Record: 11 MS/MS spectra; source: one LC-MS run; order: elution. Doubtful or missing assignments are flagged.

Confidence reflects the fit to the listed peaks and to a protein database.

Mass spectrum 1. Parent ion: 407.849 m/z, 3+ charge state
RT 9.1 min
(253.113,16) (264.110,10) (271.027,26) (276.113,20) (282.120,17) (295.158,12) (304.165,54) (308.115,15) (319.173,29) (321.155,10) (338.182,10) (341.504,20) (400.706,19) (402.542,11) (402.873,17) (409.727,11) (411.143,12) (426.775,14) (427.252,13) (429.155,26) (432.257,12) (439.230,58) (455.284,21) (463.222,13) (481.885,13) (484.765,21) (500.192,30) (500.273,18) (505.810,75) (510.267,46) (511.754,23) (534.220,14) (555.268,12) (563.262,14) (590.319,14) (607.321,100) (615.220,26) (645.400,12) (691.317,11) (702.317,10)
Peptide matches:
1. GHSM[+15.9949]ADPATYR (firm, 99%)
Formula: C50H76N16O18S | Taxon: Myxococcus xanthus | Stretches of unproven order: G1-S3, Y10-R11
Fragment ions: 338.182 y2; 439.230 y3; 510.267 y4; 607.321 y5; 304.165 y5^2; 282.120 b3; 429.155 b4; 500.192 b5; 615.220 b6; 308.115 b6^2; 321.155 y2-17; 295.158 y5-18^2; 264.110 b3-18; 411.143 b4-18

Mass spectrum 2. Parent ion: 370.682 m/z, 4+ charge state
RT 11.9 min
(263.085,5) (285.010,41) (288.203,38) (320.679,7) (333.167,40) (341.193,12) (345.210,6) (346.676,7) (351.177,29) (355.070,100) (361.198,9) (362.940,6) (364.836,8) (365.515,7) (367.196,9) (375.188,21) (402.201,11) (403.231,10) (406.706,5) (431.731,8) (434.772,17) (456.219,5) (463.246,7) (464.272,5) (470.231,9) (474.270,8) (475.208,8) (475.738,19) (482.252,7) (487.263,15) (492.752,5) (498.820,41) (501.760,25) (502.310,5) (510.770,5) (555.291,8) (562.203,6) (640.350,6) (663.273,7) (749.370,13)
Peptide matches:
1. AEDRPGHADAVWR (good, 90%)
Formula: C63H94N22O20 | Taxon: Myxococcus xanthus | Stretches of unproven order: E2-P5, G6-D9, A10-V11, W12-R13
Fragment ions: 361.198 y2; 456.219 y8^2; 470.231 y12^3; 475.208 b9^2

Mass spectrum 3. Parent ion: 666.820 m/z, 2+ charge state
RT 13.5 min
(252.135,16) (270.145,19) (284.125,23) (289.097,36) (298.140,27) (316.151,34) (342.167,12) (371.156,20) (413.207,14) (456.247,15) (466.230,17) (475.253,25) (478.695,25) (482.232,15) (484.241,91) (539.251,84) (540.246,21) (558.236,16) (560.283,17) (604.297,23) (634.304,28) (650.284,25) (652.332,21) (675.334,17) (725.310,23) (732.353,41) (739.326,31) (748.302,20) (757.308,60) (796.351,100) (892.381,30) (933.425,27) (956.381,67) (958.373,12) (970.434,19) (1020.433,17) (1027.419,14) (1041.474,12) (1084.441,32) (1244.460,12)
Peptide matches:
1. SLAQGADMAGQGAR (tentative, 60%)
2. something unlisted (tentative, 40%)
Fragment ions: 933.425 y10; 757.308 b8-17
Probably mixed in: ISDPAPATC[+57.0215]GAC[+57.0215]GAEGSM[+15.9949]TK/3 at m/z 666.28, with 316.151 b3; 482.232 y4; 484.241 b5; 539.251 y5; 652.332 b7; 739.326 y7; 796.351 y8; 956.381 y9; 970.434 b10; 1027.419 y10; 1041.474 b11; 1084.441 y11

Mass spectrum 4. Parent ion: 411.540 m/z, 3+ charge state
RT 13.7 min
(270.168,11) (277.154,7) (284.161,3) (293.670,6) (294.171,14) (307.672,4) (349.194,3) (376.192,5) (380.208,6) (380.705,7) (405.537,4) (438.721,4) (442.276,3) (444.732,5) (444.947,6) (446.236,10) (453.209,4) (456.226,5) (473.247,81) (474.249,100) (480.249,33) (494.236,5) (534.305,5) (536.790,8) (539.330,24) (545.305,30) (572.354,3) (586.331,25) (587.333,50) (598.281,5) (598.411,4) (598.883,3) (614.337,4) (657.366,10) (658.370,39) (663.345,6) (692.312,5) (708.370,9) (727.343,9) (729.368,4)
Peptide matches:
1. C[+57.0215]LAELGERER (good, 90%)
Formula: C49H85N17O18S | Taxon: Myxococcus xanthus | Stretches of unproven order: L5-R10
Fragment ions: 380.208 y6^2; 444.732 y7^2; 480.249 y8^2; 536.790 y9^2; 456.226 b8-18^2; 405.537 precursor-18^3

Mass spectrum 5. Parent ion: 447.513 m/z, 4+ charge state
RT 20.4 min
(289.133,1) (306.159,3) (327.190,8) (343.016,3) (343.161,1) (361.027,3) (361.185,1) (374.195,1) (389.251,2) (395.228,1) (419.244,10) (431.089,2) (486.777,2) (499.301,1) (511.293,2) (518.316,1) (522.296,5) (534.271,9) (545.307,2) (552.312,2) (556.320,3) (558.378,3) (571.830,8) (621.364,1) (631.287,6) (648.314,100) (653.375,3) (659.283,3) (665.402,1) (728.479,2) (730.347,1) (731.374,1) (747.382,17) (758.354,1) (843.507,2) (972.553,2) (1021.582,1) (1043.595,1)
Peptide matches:
1. VKGLAHITGSGIPGNLPR (tentative, 60%)
2. something unlisted (tentative, 40%)
Fragment ions: 499.301 y4; 556.320 y5; 653.375 y6; 327.190 y6^2; 1021.582 b11; 511.293 b11^2
Probably mixed in: FVNDLMR/2 at m/z 447.73, with 306.159 y2; 361.185 b3; 419.244 y3; 534.271 y4; 648.314 y5; 747.382 y6

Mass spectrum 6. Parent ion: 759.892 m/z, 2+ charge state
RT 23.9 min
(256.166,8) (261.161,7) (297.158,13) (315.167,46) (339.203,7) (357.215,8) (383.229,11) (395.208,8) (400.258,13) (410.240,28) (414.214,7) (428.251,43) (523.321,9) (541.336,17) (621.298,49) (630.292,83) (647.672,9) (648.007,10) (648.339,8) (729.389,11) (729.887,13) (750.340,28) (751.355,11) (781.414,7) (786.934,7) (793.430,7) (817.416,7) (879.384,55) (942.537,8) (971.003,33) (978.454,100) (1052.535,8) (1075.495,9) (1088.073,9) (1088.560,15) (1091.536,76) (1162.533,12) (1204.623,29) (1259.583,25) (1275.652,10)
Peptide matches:
1. EAAAAYALSLQADPK (tentative, 60%)
2. something unlisted (tentative, 40%)
Fragment ions: 942.537 y9; 1088.560 y10-17; 630.292 b7-18

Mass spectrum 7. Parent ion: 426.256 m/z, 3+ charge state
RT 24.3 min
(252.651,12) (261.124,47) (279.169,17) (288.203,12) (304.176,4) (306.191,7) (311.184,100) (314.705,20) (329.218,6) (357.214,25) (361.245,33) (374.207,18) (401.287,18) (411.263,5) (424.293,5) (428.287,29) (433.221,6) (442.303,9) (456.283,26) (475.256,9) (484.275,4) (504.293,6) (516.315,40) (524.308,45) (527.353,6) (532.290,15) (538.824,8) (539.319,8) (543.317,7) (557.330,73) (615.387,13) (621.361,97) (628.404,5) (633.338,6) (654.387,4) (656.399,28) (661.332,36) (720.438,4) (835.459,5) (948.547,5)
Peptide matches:
1. TVKIDVPYITK (firm, 99%)
Formula: C60H101N13O17 | Taxon: Myxococcus xanthus | Stretches of unproven order: T1-V2, I9-K11
Fragment ions: 361.245 y3; 524.308 y4; 621.361 y5; 311.184 y5^2; 835.459 y7; 948.547 y8; 538.824 y9^2; 329.218 b3; 442.303 b4; 557.330 b5; 279.169 b5^2; 656.399 b6; 424.293 b4-18; 539.319 b5-18; 628.404 a6; 261.124 internal-PY; 357.214 internal-KID; 374.207 internal-PYI; 456.283 internal-VKID; 475.256 internal-PYIT
Probably mixed in: FREVEVDLLR/3 at m/z 425.91, with 288.203 y2; 304.176 b2; 401.287 y3; 433.221 b3; 516.315 y4; 532.290 b4; 615.387 y5; 661.332 b5

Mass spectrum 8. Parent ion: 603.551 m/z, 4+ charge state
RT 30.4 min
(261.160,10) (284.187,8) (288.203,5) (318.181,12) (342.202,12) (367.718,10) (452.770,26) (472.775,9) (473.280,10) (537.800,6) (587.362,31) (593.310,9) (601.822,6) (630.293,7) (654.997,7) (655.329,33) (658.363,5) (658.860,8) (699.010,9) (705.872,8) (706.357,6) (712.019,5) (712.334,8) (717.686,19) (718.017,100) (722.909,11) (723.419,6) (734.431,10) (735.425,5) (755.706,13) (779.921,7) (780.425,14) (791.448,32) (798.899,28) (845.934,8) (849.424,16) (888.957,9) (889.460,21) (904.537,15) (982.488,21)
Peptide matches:
1. FLGMGESMDKLEEFRPAGLAGR (good, 90%)
Formula: C105H167N29O32S2 | Taxon: Myxococcus xanthus | Stretches of unproven order: F1-L2, G5-E6, S7-M8, D9-K10, F14-A17, G18-R22
Fragment ions: 473.280 y5; 472.775 y9^2; 601.822 y11^2; 658.363 y12^2; 779.921 y14^2; 888.957 y16^2; 654.997 y18^3; 717.686 y20^3; 261.160 b2; 318.181 b3; 593.310 y11-17^2; 658.860 y12^2 isotope

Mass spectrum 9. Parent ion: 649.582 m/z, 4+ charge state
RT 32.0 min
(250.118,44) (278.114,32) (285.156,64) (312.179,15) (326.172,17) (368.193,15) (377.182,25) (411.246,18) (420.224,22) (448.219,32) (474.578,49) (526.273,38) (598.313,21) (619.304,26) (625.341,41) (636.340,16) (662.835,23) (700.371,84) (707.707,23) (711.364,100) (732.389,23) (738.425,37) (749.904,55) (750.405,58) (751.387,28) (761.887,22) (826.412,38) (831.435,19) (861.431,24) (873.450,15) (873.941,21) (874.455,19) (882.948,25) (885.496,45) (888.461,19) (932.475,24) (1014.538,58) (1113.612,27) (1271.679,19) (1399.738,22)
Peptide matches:
1. ETLMLDKLETPEQSIMEIYRR (good, 90%)
Formula: C112H187N29O37S2 | Taxon: Myxococcus xanthus | Stretches of unproven order: E1-L3, L5-K7, Q13-R21
Fragment ions: 598.313 y9^2; 662.835 y10^2; 711.364 y11^2; 474.578 y11^3; 761.887 y12^2; 826.412 y13^2; 882.948 y14^2; 707.707 y17^3; 751.387 y18^3; 831.435 b7; 1271.679 b11; 636.340 b11^2; 873.941 y14-18^2; 874.455 y14-17^2; 326.172 b3-18

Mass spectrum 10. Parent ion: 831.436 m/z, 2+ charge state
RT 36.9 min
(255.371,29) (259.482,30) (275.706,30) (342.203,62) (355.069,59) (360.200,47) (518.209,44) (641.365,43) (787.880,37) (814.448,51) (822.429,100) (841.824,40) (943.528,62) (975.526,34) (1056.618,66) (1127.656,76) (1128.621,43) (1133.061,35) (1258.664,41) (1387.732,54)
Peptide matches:
1. QFQMALEEILVGQR (good, 90%)
Formula: C73H120N20O22S | Taxon: Myxococcus xanthus | Stretches of unproven order: Q1-Q3, E7-V11, G12-R14
Fragment ions: 360.200 y3; 943.528 y8; 1056.618 y9; 1127.656 y10; 1258.664 y11; 518.209 b4-17; 822.429 precursor-18^2

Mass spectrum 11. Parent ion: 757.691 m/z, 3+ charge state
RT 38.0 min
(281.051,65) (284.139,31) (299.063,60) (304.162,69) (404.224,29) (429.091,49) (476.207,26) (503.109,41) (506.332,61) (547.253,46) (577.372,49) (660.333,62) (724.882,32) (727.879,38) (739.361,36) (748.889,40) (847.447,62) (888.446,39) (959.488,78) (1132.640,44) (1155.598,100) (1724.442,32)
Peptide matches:
1. MDANAAPWVC[+57.0215]PVAEVLAGDER (good, 90%)
Formula: C97H151N27O32S2 | Taxon: Myxococcus xanthus | Stretches of unproven order: M1-C10, P11-V12, E14-V15, G18-D19, E20-R21
Fragment ions: 304.162 y2; 476.207 y4; 547.253 y5; 660.333 y6; 888.446 y8; 959.488 y9; 1155.598 y11; 739.361 internal-PWVC[+57.0215]PV

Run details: Taxon: Myxococcus xanthus DK 1622. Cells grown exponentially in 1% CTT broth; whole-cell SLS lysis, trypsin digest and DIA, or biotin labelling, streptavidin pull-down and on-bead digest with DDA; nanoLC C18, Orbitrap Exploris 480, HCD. Recorded for this sample: strain: DK1622 background; material: cells. Proteins were subjected to digestion with trypsin. Instrument: Orbitrap Exploris 480, HCD.